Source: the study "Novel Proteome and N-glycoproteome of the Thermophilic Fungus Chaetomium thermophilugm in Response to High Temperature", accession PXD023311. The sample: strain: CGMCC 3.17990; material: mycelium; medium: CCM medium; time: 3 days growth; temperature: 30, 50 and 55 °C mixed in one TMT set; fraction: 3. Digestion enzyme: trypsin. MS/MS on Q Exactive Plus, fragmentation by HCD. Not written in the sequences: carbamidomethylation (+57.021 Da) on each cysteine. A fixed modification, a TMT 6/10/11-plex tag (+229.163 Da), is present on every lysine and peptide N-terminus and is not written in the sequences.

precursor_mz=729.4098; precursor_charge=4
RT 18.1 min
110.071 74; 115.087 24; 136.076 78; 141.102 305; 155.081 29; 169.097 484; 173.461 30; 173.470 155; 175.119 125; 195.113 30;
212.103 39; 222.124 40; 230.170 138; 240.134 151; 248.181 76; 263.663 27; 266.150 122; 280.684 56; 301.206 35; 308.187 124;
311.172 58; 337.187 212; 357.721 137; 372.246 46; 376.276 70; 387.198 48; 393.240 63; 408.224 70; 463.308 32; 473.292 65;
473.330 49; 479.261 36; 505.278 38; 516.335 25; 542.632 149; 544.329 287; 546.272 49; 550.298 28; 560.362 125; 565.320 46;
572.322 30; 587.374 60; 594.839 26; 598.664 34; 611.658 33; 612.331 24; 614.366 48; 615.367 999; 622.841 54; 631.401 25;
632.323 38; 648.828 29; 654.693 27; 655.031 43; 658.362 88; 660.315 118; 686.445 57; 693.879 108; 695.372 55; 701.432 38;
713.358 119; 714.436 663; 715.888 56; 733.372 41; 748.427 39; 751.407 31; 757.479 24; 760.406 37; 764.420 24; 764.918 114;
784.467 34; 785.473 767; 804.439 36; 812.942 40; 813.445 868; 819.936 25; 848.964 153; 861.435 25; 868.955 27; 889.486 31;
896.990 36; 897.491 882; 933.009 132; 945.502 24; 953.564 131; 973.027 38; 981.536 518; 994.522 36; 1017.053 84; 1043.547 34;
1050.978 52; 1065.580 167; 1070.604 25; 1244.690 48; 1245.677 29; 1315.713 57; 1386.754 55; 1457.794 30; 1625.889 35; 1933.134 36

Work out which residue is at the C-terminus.
Arginine [R].

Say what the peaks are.
175.119 (y1 +R), 387.198 (y3 +PD), 713.358 (y6 +PTQ), 1244.690 (y9 +SSK), 622.841 (y9²⁺), 1315.713 (y10 +A), 658.362 (y10²⁺), 1386.754 (y11 +A), 693.879 (y11²⁺), 1457.794 (y12 +A), 764.918 (y13²⁺ +A), 1625.889 (y14 +P), 813.445 (y14²⁺), 542.632 (y14³⁺), 848.964 (y15²⁺ +A), 897.491 (y16²⁺ +P), 598.664 (y16³⁺), 933.009 (y17²⁺ +A), 981.536 (y18²⁺ +P), 654.693 (y18³⁺), 1017.053 (y19²⁺ +A), 1065.580 (y20²⁺ +P), 301.206 (b1 +A), 372.246 (b2 +A), 473.292 (b3 +T), 544.329 (b4 +A), 615.367 (b5 +A), 714.436 (b6 +V), 785.473 (b7 +A), 953.564 (b9 +PA), 804.439 (y14-H2O²⁺), 973.027 (y18-NH3²⁺), 516.335 (a4), 587.374 (a5), 686.445 (a6), 757.479 (a7), 141.102 (int AP-CO), 169.097 (int AP), 240.134 (int APA), 266.150 (int PAP), 311.172 (int APAA), 337.187 (int APAP), 408.224 (int PAPAA), 479.261 (int PAPAAA), 505.278 (int PAPAPA), 230.170 (cleaved tag), 655.031 (y18³⁺ M+1)

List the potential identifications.
AATAAVAPAPAPAPAAAASSKPTQPDR
Conf.: high

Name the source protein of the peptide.
Nuclear segregation protein (Bfr1)-like protein (CTHT_0030150, G0S3P7, Chaetomium thermophilum), residues 2 to 28.

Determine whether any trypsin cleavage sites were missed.
No, none.

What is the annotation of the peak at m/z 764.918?
The signal at m/z 764.918 is annotated y13²⁺: the last 13 residues (AAAASSKPTQPDR), charge 2+.